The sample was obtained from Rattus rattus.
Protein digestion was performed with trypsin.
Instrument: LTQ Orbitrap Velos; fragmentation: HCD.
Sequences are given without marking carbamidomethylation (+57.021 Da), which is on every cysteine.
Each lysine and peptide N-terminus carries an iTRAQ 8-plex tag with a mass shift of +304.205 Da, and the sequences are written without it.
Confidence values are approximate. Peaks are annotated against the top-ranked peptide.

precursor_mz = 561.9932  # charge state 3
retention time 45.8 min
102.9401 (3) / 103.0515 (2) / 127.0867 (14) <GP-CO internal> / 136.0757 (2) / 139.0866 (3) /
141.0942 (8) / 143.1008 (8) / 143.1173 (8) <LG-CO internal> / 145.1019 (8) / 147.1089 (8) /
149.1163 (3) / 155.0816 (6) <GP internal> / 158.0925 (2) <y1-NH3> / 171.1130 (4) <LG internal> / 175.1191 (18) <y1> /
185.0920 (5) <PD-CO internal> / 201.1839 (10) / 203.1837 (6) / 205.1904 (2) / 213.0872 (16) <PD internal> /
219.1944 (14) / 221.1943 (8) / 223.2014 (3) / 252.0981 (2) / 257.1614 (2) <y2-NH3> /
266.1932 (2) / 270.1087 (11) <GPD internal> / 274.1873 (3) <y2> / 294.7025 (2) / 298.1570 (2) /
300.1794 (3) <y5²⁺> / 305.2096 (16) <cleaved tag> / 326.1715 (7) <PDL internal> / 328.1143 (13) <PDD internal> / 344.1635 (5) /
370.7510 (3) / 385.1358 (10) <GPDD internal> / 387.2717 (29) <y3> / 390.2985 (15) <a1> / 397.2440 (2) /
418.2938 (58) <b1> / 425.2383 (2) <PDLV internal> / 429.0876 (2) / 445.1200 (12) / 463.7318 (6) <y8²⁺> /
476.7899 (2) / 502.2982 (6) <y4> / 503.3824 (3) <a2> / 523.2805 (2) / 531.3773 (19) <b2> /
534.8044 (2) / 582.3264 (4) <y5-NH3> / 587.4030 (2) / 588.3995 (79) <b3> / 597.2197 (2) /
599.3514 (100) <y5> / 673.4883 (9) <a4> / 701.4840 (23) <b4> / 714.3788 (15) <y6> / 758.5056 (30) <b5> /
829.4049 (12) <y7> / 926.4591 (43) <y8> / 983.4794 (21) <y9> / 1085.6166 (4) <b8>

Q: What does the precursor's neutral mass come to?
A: The value is 1682.958 Da, the product of (m/z − 1.00728) and 3.

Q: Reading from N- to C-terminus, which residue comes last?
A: Residue: arginine (R).

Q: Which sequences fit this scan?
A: ILGIGPDDPDLVR
Reliability: firm

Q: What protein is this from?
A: Lanosterol synthase (Lss, P48450, Rattus norvegicus), residues 164 to 176.

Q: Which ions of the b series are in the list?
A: b1, b2, b3, b4, b5 and b8.

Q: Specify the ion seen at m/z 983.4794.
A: The signal at m/z 983.4794 is annotated y9: the last 9 residues (GPDDPDLVR), charge 1+.

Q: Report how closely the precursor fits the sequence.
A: The calculated value is m/z 561.9909, and the resulting error is +4.0 ppm.